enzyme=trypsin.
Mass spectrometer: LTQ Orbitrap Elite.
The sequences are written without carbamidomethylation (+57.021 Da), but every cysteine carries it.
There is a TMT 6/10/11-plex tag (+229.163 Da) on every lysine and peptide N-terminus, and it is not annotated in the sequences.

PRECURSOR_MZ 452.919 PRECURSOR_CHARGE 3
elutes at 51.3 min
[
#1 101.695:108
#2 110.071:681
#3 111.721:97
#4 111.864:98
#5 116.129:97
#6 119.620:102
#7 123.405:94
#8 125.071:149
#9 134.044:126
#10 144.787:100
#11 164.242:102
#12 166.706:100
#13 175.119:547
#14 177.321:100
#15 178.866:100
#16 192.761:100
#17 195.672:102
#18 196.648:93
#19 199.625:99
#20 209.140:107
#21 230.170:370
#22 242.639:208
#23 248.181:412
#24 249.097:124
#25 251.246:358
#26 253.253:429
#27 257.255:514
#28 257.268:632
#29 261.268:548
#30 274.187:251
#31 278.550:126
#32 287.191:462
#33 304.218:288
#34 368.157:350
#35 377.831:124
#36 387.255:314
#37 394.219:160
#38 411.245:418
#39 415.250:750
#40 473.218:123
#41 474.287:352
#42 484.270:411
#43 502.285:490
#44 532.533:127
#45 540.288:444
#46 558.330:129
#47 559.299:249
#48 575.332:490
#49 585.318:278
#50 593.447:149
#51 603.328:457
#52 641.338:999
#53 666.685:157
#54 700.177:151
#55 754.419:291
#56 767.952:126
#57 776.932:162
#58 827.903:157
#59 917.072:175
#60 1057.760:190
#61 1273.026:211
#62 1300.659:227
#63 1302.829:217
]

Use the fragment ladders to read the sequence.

With m/z 452.919 and charge 3+, the precursor has a neutral mass of 1355.735 Da.

y ladder (C-terminus first), start = water + proton (19.018):
y1 175.119: +156.101 = R
y2 274.187: +99.068 = V
y3 411.245: +137.058 = H
y4 540.288: +129.043 = E
y5 641.338: +101.050 = T
y6 754.419: +113.081 = L/I
From the end of the y ladder to the whole peptide (MH+): 602.32 = a gap (residues unknown)

With a proton (1.007) as the starting point, the b ladder from the N-terminus reads:
b1 287.191: +286.184 = G with the terminal +229.16
b2 415.250: +128.059 = Q
b3 502.285: +87.035 = S
b4 603.328: +101.043 = T

Calculated mass 1355.736 Da; matched peptide GQSTLTEHVR. These steps cannot tell L from I.

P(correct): 0.99
Marked peaks:
immonium H 110.071
y1 175.119
intact tag 230.170
y2 274.187
b1 287.191
internal TEH 368.157
a2 387.255
y3-NH3 394.219
y3 411.245
b2 415.250
a3 474.287
b3-H2O 484.270
b3 502.285
y4 540.288
a4 575.332
b4-H2O 585.318
b4 603.328
y5 641.338
y6 754.419